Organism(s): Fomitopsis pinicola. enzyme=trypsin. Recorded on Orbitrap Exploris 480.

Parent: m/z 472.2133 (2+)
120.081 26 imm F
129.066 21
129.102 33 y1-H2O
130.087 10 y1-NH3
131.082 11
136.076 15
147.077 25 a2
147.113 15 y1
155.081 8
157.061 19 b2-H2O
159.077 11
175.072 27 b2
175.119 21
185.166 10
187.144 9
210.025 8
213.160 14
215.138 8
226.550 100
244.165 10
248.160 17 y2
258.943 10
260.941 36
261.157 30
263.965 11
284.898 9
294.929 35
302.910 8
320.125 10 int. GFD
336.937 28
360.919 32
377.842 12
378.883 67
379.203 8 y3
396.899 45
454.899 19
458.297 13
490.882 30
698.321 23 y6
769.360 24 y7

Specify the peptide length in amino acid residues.
A total of 9 residues.

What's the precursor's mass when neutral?
Taking the proton mass 1.00728 off the m/z and then multiplying by 2 gives 942.412 Da.

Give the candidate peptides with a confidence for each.
SSAGFDMTK (0.99)

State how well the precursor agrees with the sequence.
The deviation from the calculated m/z of 472.2131 is +0.4 ppm.